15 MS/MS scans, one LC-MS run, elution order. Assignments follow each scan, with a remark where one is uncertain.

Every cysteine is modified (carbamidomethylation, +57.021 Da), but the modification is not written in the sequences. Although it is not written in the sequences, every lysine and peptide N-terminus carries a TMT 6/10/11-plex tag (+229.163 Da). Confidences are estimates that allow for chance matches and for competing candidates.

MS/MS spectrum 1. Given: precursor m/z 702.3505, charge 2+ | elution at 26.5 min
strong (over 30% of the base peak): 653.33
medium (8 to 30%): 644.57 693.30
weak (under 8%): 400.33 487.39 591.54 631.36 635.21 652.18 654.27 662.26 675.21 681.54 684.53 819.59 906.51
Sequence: TS(ph)SGGGGGTGK (toss-up, 55%) / T(ph)SSGGGGGTGK (long shot, 30%) / TSS(ph)GGGGGTGK (long shot, 5%)
Too few site-determining ions to place the modification firmly.
Protein's organism: Mus musculus
Ions assigned, assuming the first: 591.54 is y(4); 906.51 is y(9); 631.36 is y(5)-NH3; 400.33 is b(2)-H3PO4; 487.39 is b(3)-H3PO4; 653.33 is prec-H3PO4^2; 693.30 is prec-H2O^2

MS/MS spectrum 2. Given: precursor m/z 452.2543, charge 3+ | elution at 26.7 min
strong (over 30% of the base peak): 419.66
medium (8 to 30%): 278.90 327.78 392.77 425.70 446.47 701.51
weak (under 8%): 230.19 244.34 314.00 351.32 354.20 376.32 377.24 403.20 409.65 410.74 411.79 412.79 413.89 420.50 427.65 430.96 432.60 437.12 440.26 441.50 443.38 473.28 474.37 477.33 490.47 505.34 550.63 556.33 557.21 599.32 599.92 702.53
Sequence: TRS(ph)PVEK (likely, 75%) / T(ph)RSPVEK (long shot, 10%)
Too few site-determining ions to place the modification firmly.
Protein's organism: Mus musculus
Ions assigned, assuming the first: 505.34 is y(2); 701.51 is y(4); 351.32 is y(4)^2; 490.47 is b(6)^2; 556.33 is b(3)-H3PO4; 278.90 is b(3)-H3PO4^2; 425.70 is b(5)^2 or y(5)-H2O^2; 419.66 is prec-H3PO4^3; 446.47 is prec-H2O^3; 557.21 is b(3)-H3PO4 13C; 702.53 is y(4) 13C

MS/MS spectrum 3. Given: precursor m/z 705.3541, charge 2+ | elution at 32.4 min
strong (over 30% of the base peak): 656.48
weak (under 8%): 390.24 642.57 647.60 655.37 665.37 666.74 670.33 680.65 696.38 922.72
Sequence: CPS(ph)VSHGK (toss-up, 55%) / CPSVS(ph)HGK (long shot, 35%)
Too few site-determining ions to place the modification firmly.
Protein's organism: Mus musculus
Ions assigned, assuming the first: 390.24 is b(1); 922.72 is y(7)-H3PO4; 655.37 is b(4)-H3PO4; 656.48 is prec-H3PO4^2; 696.38 is prec-H2O^2

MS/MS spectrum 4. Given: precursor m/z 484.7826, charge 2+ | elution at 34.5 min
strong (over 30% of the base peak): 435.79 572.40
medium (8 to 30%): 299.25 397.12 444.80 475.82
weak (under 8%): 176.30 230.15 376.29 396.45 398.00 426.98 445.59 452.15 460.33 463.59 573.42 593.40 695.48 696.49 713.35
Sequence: no confident match

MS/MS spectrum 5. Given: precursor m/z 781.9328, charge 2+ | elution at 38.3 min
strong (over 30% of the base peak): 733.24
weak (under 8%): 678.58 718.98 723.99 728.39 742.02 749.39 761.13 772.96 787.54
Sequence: KMS(ph)SSGAK (toss-up, 50%) / KMSSS(ph)GAK (long shot, 5%) / KMSS(ph)SGAK (long shot, 5%)
Too few site-determining ions to place the modification firmly.
Ions assigned, assuming the first: 787.54 is b(3)-H3PO4; 733.24 is prec-H3PO4^2

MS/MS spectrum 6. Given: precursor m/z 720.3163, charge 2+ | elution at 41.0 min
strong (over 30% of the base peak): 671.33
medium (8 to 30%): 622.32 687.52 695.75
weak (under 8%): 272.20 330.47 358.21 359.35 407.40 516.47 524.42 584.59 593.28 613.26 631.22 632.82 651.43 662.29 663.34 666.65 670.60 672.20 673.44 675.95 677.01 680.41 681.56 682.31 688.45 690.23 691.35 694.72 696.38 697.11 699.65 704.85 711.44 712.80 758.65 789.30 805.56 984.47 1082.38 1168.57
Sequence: QPS(ph)S(ph)PGPQPR (very likely, 90%)
Mods: phosphorylation on S3 and phosphorylation on S4; Monoisotopic mass: 1438.6210 Da; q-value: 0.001; Protein's organism: Mus musculus; Order taken from the database: P2-S3, P5-R10
Ions assigned: 651.43 is y(6); 1082.38 is y(9); 358.21 is b(1); 622.32 is b(3); 984.47 is y(9)-H3PO4; 524.42 is b(3)-H3PO4; 691.35 is b(4)-H3PO4; 671.33 is prec-H3PO4^2; 711.44 is prec-H2O^2

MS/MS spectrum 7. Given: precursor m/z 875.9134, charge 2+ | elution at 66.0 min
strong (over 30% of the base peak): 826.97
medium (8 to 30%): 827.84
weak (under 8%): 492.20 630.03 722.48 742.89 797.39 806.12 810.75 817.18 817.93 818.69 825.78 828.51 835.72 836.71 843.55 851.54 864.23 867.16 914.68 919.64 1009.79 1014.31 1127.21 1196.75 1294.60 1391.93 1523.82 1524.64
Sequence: ARS(ph)YIETETESR (very likely, 95%)
Mods: phosphorylation on S3; Monoisotopic mass: 1749.8137 Da; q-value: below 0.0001; Protein's organism: Mus musculus; Order taken from the database: A1-I5, E6-R12
Ions assigned: 851.54 is y(7); 1196.75 is y(10)-H3PO4; 826.97 is prec-H3PO4^2; 867.16 is prec-H2O^2

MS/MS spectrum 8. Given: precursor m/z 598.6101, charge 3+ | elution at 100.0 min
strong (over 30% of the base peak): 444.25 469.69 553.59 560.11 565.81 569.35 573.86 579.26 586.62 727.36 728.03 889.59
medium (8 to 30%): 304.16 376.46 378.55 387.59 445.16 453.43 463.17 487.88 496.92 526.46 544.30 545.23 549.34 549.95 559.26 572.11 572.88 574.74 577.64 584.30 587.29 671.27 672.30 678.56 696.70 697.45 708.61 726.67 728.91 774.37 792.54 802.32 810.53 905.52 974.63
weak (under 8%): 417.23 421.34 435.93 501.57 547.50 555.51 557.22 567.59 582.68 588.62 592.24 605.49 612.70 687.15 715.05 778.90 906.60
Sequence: SETGSTISMSS(ph)LER (likely, 80%) / SETGSTISMS(ph)SLER (long shot, 20%)
Too few site-determining ions to place the modification firmly.
Ions assigned, assuming the first: 304.16 is y(2); 417.23 is y(3); 584.30 is y(4); 671.27 is y(5); 802.32 is y(6); 792.54 is b(6); 905.52 is b(7); 453.43 is b(7)^2; 496.92 is b(8)^2; 810.53 is b(13)^2; 444.25 is b(7)-H2O^2; 487.88 is b(8)-H2O^2; 553.59 is b(9)-H2O^2; 565.81 is prec-H3PO4^3; 672.30 is y(5) 13C; 906.60 is b(7) 13C

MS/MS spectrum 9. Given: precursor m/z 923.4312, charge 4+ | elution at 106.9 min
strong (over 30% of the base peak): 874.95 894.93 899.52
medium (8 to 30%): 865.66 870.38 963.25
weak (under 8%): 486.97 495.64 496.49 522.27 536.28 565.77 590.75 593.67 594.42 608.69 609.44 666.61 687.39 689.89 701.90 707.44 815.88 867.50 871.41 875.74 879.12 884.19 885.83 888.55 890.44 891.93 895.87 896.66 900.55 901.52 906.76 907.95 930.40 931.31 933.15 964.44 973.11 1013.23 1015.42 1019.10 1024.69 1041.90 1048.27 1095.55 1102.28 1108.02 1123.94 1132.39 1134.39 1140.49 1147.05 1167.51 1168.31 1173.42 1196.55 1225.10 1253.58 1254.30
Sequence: KAEGATLSNATGAVES(ph)TSQAGDRGSVSS(ph)YDR (long shot, 15%) / KAEGATLSNATGAVESTSQAGDRGS(ph)VSS(ph)YDR (long shot, 10%) / KAEGATLSNATGAVES(ph)TSQAGDRGSVS(ph)SYDR (long shot, 10%) / KAEGATLSNATGAVESTSQAGDRGS(ph)VS(ph)SYDR (long shot, 5%)
Too few site-determining ions to place the modification firmly.
Ions assigned, assuming the first: 865.66 is b(14)^2

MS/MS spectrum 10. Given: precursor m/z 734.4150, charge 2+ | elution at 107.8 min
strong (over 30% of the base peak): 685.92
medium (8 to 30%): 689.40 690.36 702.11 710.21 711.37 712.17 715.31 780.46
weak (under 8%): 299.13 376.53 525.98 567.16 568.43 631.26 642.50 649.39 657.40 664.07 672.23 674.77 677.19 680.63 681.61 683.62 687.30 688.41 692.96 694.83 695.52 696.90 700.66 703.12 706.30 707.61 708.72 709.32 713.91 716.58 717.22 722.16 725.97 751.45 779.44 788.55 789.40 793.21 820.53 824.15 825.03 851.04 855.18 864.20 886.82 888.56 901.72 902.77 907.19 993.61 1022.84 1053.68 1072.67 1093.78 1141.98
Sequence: S(ph)GILVPSEK (long shot, 30%)
Ions assigned: 689.40 is y(4); 788.55 is y(5); 567.16 is b(3); 779.44 is b(5); 1053.68 is y(8)-H2O; 681.61 is b(5)-H3PO4; 751.45 is a(5); 685.92 is prec-H3PO4^2

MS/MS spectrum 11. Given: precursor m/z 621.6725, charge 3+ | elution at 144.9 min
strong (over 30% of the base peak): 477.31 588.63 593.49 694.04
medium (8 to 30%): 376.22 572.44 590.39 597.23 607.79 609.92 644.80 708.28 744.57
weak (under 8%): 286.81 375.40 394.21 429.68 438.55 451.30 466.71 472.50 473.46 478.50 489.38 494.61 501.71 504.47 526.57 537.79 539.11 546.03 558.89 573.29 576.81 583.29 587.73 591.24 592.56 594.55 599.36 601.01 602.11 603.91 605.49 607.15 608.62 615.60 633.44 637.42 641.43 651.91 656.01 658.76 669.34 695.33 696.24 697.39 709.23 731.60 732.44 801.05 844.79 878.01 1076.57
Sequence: ASAAFSS(ph)VGSVITK (toss-up, 40%) / ASAAFS(ph)SVGSVITK (long shot, 25%) / AS(ph)AAFSSVGSVITK (long shot, 15%) / ASAAFSSVGS(ph)VITK (long shot, 15%)
Too few site-determining ions to place the modification firmly.
Protein's organism: Mus musculus
Ions assigned, assuming the first: 376.22 is y(1); 477.31 is y(2); 590.39 is y(3); 593.49 is y(9)^2; 694.04 is b(12)^2; 744.57 is b(13)^2; 572.44 is y(3)-H2O; 1076.57 is b(10)-H3PO4; 644.80 is b(12)-H3PO4^2; 478.50 is y(2) 13C; 573.29 is y(3)-H2O 13C; 591.24 is y(3) 13C

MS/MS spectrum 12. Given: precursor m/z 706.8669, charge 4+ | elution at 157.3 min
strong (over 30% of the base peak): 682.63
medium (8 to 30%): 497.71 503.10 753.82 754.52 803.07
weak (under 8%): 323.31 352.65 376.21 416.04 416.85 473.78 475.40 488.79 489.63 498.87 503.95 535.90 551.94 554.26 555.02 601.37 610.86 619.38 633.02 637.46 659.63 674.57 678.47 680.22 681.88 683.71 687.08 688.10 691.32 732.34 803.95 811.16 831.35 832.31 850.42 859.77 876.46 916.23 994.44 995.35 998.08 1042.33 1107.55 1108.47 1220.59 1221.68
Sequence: DCNLVYLIPHAVGS(ph)SEDLKR (likely, 80%) / DCNLVYLIPHAVGSS(ph)EDLKR (long shot, 20%)
Too few site-determining ions to place the modification firmly.
Protein's organism: Mus musculus
Ions assigned, assuming the first: 488.79 is y(6)^2; 803.07 is y(12)^2; 535.90 is y(12)^3; 732.34 is b(4); 831.35 is b(5); 994.44 is b(6); 1107.55 is b(7); 554.26 is b(7)^2; 1220.59 is b(8); 497.71 is b(6)^2 or y(11)-NH3^3; 503.10 is y(12)-H3PO4^3 or y(11)^3; 754.52 is y(11)^2 or b(11)-H2O^2; 682.63 is prec-H3PO4^4; 832.31 is b(5) 13C; 995.35 is b(6) 13C; 1108.47 is b(7) 13C

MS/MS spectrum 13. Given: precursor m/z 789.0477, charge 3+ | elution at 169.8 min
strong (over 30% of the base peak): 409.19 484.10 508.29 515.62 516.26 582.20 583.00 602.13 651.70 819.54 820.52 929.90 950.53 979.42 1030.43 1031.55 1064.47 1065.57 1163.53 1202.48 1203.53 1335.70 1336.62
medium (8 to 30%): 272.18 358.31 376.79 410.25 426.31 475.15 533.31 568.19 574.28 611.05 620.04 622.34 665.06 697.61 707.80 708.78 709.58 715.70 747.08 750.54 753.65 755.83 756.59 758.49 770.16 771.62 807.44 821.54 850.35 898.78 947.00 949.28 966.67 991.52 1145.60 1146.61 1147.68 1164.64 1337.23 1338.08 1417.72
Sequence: QPS(ph)LDVDVGDPNPDVVSFR (near certain, 99%)
Mods: phosphorylation on S3; Monoisotopic mass: 2364.1202 Da; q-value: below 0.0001; Protein's organism: Mus musculus; Order taken from the database: P2-S3, L4-D5, V6-D7, P11-N12, P13-V15, S17-R19
Ions assigned: 409.19 is y(3); 508.29 is y(4); 819.54 is y(7); 1030.43 is y(9); 516.26 is y(9)^2; 1202.48 is y(11); 651.70 is y(12)^2; 758.49 is y(14)^2; 358.31 is b(1); 622.34 is b(3); 850.35 is b(5); 1064.47 is b(7); 1163.53 is b(8); 611.05 is b(9)^2; 1335.70 is b(10); 979.42 is b(16)^2; 947.00 is y(17)-H2O^2; 707.80 is b(11)-H2O^2; 929.90 is b(15)^2 or b(16)-H3PO4^2; 1145.60 is y(10) or b(8)-H2O; 756.59 is prec-H3PO4^3; 410.25 is y(3) 13C; 820.52 is y(7) 13C; 1065.57 is b(7) 13C; 1164.64 is b(8) 13C; 1336.62 is b(10) 13C

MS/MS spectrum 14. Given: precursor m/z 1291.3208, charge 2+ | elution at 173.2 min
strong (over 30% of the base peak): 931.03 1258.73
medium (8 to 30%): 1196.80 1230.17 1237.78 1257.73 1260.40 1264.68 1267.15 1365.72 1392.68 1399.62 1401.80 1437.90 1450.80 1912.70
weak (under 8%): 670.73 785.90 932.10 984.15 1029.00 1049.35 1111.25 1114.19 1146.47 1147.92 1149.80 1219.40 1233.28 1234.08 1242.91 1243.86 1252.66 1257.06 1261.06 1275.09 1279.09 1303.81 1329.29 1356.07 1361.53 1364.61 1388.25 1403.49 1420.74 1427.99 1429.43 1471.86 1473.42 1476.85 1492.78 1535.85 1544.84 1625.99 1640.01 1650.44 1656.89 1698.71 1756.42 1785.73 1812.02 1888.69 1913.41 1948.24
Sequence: no reliable match

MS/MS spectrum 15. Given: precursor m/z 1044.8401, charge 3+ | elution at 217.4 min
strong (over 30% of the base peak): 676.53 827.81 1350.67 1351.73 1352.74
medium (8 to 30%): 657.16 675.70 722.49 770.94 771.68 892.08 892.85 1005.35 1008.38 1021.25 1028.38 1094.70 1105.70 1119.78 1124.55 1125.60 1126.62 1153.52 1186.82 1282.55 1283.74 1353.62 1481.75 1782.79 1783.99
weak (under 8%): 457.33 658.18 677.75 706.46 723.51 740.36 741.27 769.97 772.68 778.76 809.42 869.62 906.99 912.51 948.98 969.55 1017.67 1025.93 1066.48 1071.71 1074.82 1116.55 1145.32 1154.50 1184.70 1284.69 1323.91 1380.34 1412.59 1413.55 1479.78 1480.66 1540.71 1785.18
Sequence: ASS(ph)PPYGALEEELEPEPSAFSFLSLR (likely, 70%) / AS(ph)SPPYGALEEELEPEPSAFSFLSLR (long shot, 15%)
Too few site-determining ions to place the modification firmly.
Protein's organism: Mus musculus
Ions assigned, assuming the first: 722.49 is y(6); 1124.55 is y(10); 1350.67 is y(12); 675.70 is y(12)^2; 740.36 is y(13)^2; 912.51 is b(6); 969.55 is b(7); 1153.52 is b(9); 1282.55 is b(10); 1540.71 is b(12); 770.94 is b(12)^2; 827.81 is b(13)^2; 1782.79 is b(14); 892.08 is b(14)^2; 1005.35 is b(16)^2; 457.33 is b(3)-H3PO4; 1184.70 is b(10)-H3PO4; 1125.60 is a(9); 723.51 is y(6) 13C; 1154.50 is b(9) 13C; 1283.74 is b(10) 13C

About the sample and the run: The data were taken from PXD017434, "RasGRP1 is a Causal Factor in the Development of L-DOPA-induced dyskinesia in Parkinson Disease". Taxonomy: Mus musculus. Striatum lysed in RIPA, acetone precipitated, reduced/alkylated, trypsin digested, TMT labelled and pooled; phosphopeptides enriched with Fe-NTA; nanoLC on PepMap C18 (240 min gradient), Orbitrap Fusion SPS-MS3. Experimental condition: material: striatum; treatment: L-DOPA; extract: phosphopeptide enrichment (Fe-NTA). The peptides come from proteins digested with trypsin. Setup: Orbitrap Fusion, CID. MS2 resolution: low (0.5 m/z tolerance).